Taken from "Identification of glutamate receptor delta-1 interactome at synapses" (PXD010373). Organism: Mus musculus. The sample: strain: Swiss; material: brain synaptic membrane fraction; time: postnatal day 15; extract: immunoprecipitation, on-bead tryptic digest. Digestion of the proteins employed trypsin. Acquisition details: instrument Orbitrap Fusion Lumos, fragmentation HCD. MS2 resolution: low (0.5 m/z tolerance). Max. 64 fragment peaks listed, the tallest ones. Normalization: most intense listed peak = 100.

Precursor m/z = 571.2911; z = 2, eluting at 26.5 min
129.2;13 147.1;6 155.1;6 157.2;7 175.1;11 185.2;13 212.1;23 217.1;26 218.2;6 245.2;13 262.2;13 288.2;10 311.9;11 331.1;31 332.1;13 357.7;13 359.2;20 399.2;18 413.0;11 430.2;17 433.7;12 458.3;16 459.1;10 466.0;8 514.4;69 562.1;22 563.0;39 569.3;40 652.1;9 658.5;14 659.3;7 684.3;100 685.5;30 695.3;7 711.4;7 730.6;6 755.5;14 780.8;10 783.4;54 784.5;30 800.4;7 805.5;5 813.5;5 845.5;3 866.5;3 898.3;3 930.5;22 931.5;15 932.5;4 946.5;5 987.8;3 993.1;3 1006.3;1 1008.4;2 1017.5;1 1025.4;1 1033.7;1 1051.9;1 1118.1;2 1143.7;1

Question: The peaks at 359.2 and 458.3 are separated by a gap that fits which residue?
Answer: The spacing comes out at 99.1. That corresponds to valine (V), residue mass 99.1.

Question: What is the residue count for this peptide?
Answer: Number of residues: 11.

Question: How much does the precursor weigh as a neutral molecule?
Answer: Computed: 1140.568 Da. Method: (m/z − 1.00728) × 2.

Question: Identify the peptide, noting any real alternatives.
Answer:
#1 GGPFVDGIHSR [very strong, 99%]

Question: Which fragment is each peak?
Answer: 157.2 is y1-H2O; 175.1 is y1; 212.1 is b3; 262.2 is y2; 331.1 is a4; 359.2 is b4; 399.2 is y3; 430.2 is a5; 458.3 is b5; 466.0 is y8^2+; 514.4 is y9^2+; 562.1 is prec-H2O^2+; 569.3 is y5; 684.3 is y6; 685.5 is y6 13C; 783.4 is y7; 784.5 is y7 13C; 930.5 is y8; 931.5 is y8 13C

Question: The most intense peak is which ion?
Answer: The identity of the m/z 684.3 peak is y6: the last 6 residues (DGIHSR), charge 1+.